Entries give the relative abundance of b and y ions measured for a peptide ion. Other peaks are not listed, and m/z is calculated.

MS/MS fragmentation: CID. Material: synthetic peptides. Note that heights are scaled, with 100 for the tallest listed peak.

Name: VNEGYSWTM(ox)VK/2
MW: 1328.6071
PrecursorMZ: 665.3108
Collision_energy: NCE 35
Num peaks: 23
214.1186 11 b2
246.1812 3 y2
340.6754 1 y5^2+
343.1612 14 b3
384.1915 1 y6^2+
393.2166 11 y3
400.1827 4 b4
494.2339 34 y8^2+
494.2643 34 y4
558.7551 9 y9^2+
563.2460 20 b5
615.7766 30 y10^2+
650.2780 5 b6
680.3436 28 y5
767.3756 100 y6
836.3574 6 b7
930.4390 23 y7
937.4050 2 b8
987.4604 57 y8
1084.4404 4 b9
1116.5031 48 y9
1183.5088 6 b10
1230.5459 1 y10

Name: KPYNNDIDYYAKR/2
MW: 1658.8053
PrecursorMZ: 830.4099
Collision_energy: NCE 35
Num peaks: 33
303.2139 2 y2
366.6692 1 b6^2+
374.2510 4 y3
389.2183 2 b3
423.2112 1 b7^2+
464.7480 1 y7^2+
503.2613 2 b4
522.2615 1 y8^2+
537.3143 6 y4
562.2563 1 b9^2+
579.2829 1 y9^2+
617.3042 2 b5
636.3044 8 y10^2+
643.7880 1 b10^2+
679.3066 1 b11^2+
700.3777 100 y5
717.8361 36 y11^2+
732.3311 18 b6
743.3541 1 b12^2+
766.3624 96 y12^2+
815.4046 20 y6
845.4152 3 b7
928.4887 39 y7
960.4421 53 b8
1043.5156 12 y8
1123.5055 4 b9
1157.5586 14 y9
1271.6014 39 y10
1286.5688 4 b10
1357.6060 6 b11
1434.6648 26 y11
1485.7009 15 b12
1531.7175 11 y12

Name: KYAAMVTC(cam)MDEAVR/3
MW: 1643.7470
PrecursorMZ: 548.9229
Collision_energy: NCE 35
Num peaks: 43
173.1159 2 y3^2+
175.1190 16 y1
182.1050 1 b3^2+
237.6372 1 y4^2+
274.1874 18 y2
283.1438 1 b5^2+
292.1656 1 b2
295.1506 5 y5^2+
332.6780 6 b6^2+
345.2245 21 y3
360.6709 19 y6^2+
363.2027 4 b3
383.2018 25 b7^2+
434.2398 12 b4
440.6862 45 y7^2+
463.2172 18 b8^2+
474.2671 26 y4
491.2101 100 y8^2+
528.7374 38 b9^2+
540.7443 37 y9^2+
565.2803 32 b5
586.2509 22 b10^2+
589.2940 78 y5
606.2645 8 y10^2+
641.7831 5 y11^2+
650.7722 21 b11^2+
664.3487 61 b6
677.3016 7 y12^2+
686.2907 32 b12^2+
720.3345 49 y6
735.8250 41 b13^2+
758.8333 6 y13^2+
765.3964 22 b7
880.3652 25 y7
925.4270 13 b8
981.4128 8 y8
1056.4675 3 b9
1080.4812 1 y9
1171.4945 1 b10
1211.5217 1 y10
1300.5370 1 b11
1353.5959 1 y12
1371.5741 1 b12

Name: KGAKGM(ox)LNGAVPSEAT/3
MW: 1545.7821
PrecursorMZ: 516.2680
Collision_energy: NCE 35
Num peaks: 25
186.1237 1 b2
191.1026 5 y2
193.1315 1 b4^2+
257.1608 1 b3
295.1600 1 b6^2+
320.1452 1 y3
351.7020 9 b7^2+
385.2558 13 b4
407.1772 1 y4
408.7234 2 b8^2+
442.2773 6 b5
504.2300 100 y5
522.2869 5 b11^2+
589.3126 3 b6
603.2985 1 y6
674.3356 1 y7
681.3401 2 y14^2+
702.3967 18 b7
709.8508 3 y15^2+
731.3570 1 y8
816.4396 1 b8
845.4000 1 y9
873.4611 1 b9
944.4982 1 b10
1043.5667 1 b11

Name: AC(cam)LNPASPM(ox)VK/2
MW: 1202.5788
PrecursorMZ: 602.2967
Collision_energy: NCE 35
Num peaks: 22
232.0750 17 b2
246.1812 1 y2
289.1544 1 y5^2+
345.1591 12 b3
373.1993 3 y7^2+
393.2166 1 y3
430.2207 1 y8^2+
459.2020 35 b4
486.7628 3 y9^2+
490.2694 35 y4
556.2548 2 b5
566.7781 6 y10^2+
577.3014 15 y5
627.2919 6 b6
648.3385 5 y6
714.3239 15 b7
745.3913 100 y7
811.3767 1 b8
859.4342 41 y8
958.4121 1 b9
972.5182 26 y9
1057.4805 7 b10

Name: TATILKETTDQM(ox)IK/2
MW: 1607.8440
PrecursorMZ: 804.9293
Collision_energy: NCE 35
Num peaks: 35
260.1969 4 y2
274.1397 5 b3
379.2263 1 b7^2+
387.2238 14 b4
407.2323 6 y3
426.7102 1 y7^2+
480.2740 1 b9^2+
491.2315 1 y8^2+
500.3079 20 b5
535.2908 63 y4
555.2790 8 y9^2+
601.8168 2 b11^2+
611.8210 16 y10^2+
628.4028 7 b6
650.3178 18 y5
668.3630 11 y11^2+
675.3345 15 b12^2+
718.8869 19 y12^2+
731.8765 3 b13^2+
751.3655 33 y6
754.4055 6 y13^2+
757.4454 28 b7
852.4131 45 y7
858.4931 17 b8
959.5408 10 b9
981.4557 91 y8
1074.5677 100 b10
1109.5507 70 y9
1202.6263 6 b11
1222.6348 36 y10
1335.7189 2 y11
1349.6617 6 b12
1436.7665 2 y12
1462.7457 9 b13
1507.8036 1 y13

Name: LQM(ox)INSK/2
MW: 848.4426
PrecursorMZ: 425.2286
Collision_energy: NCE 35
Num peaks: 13
147.1128 2 y1
231.1396 1 y4^2+
234.1448 8 y2
242.1499 38 b2
348.1878 15 y3
368.6866 23 y6^2+
389.1853 12 b3
461.2718 15 y4
502.2694 5 b4
608.3073 100 y5
616.3123 3 b5
703.3444 3 b6
736.3658 9 y6

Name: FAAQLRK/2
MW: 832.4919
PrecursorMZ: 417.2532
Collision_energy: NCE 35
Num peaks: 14
147.1128 8 y1
219.1128 47 b2
272.6819 3 y4^2+
290.1499 13 b3
303.2139 11 y2
308.2005 77 y5^2+
343.7190 50 y6^2+
344.2005 50 b6^2+
418.2085 1 b4
531.2925 2 b5
544.3566 30 y4
615.3937 100 y5
686.4308 14 y6
687.3937 25 b6

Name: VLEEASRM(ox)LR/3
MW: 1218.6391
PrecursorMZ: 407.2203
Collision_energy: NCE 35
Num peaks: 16
175.1190 1 y1
213.1598 19 b2
288.2030 1 y2
339.6894 1 y5^2+
342.2024 1 b3
375.2080 3 y6^2+
393.2112 1 b7^2+
435.2384 1 y3
439.7293 6 y7^2+
471.2449 1 b4
504.2506 100 y8^2+
523.2710 1 b9^2+
542.2820 1 b5
560.7926 34 y9^2+
629.3141 1 b6
932.4506 1 b8

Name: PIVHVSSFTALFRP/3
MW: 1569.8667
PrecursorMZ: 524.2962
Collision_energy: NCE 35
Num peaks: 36
210.1237 1 y3^2+
211.1441 9 b2
266.6657 6 y4^2+
272.1717 9 y2
273.6736 6 b5^2+
302.1843 7 y5^2+
310.2125 5 b3
317.1896 12 b6^2+
352.7081 15 y6^2+
360.7056 7 b7^2+
419.2401 93 y3
426.2423 10 y7^2+
434.2398 27 b8^2+
447.2714 24 b4
484.7636 37 b9^2+
513.2744 9 y9^2+
532.3242 55 y4
546.3398 6 b5
562.8086 12 y10^2+
576.8242 40 b11^2+
603.3613 51 y5
631.3380 3 y11^2+
633.3719 6 b6
650.3585 9 b12^2+
680.8723 18 y12^2+
704.4090 32 y6
720.4039 16 b7
728.4090 100 b13^2+
737.4142 5 y13^2+
851.4774 5 y7
867.4723 14 b8
938.5094 4 y8
968.5200 5 b9
1025.5415 1 y9
1039.5571 7 b10
1124.6099 1 y10

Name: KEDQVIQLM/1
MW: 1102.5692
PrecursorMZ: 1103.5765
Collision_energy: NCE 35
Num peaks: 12
373.1718 3 b3
391.2010 1 y3
501.2303 3 b4
504.2850 1 y4
600.2988 15 b5
603.3535 1 y5
713.3828 43 b6
731.4120 4 y6
841.4414 31 b7
846.4390 1 y7
954.5255 100 b8
975.4816 1 y8

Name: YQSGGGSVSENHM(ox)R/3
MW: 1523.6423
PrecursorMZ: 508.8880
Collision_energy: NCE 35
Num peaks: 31
175.1190 1 y1
230.1103 1 y3^2+
287.1317 2 y4^2+
292.1292 100 b2
322.1544 3 y2
351.6530 1 y5^2+
379.1612 8 b3
395.1690 4 y6^2+
436.1827 1 b4
444.7032 2 y7^2+
459.2133 2 y3
488.2193 9 y8^2+
493.2041 2 b5
516.7300 4 y9^2+
545.2407 7 y10^2+
550.2256 1 b6
573.7515 46 y11^2+
602.2549 1 b12^2+
637.2576 1 b7
675.7726 1 b13^2+
681.2968 17 y13^2+
702.2988 2 y5
736.3260 1 b8
789.3308 6 y6
823.3581 1 b9
888.3992 1 y7
952.4007 1 b10
975.4313 1 y8
1032.4528 1 y9
1066.4436 1 b11
1089.4742 1 y10

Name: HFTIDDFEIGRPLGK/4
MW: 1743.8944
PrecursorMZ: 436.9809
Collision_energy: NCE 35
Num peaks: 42
143.0709 1 b2^2+
147.1128 2 y1
159.1128 9 y3^2+
193.5948 6 b3^2+
204.1343 2 y2
207.6392 1 y4^2+
247.4974 2 y7^3+
250.1368 7 b4^2+
285.1346 7 b2
290.5116 6 y8^3+
307.6503 22 b5^2+
314.2005 47 y6^2+
317.2183 1 y3
339.5344 14 y9^3+
365.1638 6 b6^2+
370.7425 88 y7^2+
377.8767 25 y10^3+
386.1823 16 b3
414.2711 7 y4
416.2191 68 y11^3+
487.5963 1 y13^3+
499.2664 32 b4
503.2193 15 b8^2+
508.7980 33 y9^2+
514.5964 1 b13^3+
533.6036 2 b14^3+
536.6191 1 y14^3+
559.7613 13 b9^2+
566.3115 68 y10^2+
570.3722 1 y5
588.2720 1 b10^2+
614.2933 17 b5
623.8250 100 y11^2+
627.3937 10 y6
666.3226 1 b11^2+
680.3670 1 y12^2+
729.3203 22 b6
740.4777 1 y7
771.3910 1 b13^2+
804.4250 1 y14^2+
876.3887 3 b7
1005.4312 3 b8